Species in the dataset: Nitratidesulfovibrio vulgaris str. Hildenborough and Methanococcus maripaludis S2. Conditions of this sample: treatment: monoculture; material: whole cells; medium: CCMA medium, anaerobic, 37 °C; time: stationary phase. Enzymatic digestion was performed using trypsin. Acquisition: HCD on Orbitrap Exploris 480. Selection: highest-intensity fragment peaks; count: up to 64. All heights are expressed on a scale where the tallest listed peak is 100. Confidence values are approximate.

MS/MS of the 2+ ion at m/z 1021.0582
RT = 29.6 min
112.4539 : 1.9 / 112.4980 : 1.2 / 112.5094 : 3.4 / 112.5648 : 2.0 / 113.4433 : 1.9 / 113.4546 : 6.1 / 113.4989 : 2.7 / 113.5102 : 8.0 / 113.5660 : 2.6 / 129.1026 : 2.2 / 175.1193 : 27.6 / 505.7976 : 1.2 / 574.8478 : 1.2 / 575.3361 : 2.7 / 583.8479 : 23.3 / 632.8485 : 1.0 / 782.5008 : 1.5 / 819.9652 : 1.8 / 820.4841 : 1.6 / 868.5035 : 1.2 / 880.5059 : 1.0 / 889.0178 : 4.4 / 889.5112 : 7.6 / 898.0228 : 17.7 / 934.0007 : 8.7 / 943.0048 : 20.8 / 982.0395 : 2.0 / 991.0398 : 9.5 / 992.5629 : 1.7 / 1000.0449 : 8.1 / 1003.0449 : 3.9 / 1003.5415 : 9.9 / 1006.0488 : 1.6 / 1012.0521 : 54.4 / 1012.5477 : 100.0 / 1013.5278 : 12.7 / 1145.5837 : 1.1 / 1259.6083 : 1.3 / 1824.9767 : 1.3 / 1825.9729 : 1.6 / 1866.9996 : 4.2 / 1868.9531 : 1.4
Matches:
* MDISIISDRNNPLLQRR [90%]
Modifications: none | Chemical formula: C85H149N29O27S | Theoretical neutral mass: 2040.0898 Da | Share of listed intensity explained: 69% | Bonds covered: 5 of 16 | Protein: Small ribosomal subunit protein eS24 (rps24e, P61193) | Position in protein: 1-17 | Organism: Methanococcus maripaludis | Measured neutral mass: 2040.102 Da
Explained peaks:
175.1193 y1
782.5008 y6
505.7976 y8++
583.8479 y9++
898.0228 y15++
1259.6083 b11
1866.9996 b16
934.0007 b16++
575.3361 y9-NH3++
632.8485 y10-NH3++
889.0178 y15-H2O++
889.5112 y15-NH3++
1012.0521 p-H2O++
1012.5477 p-NH3++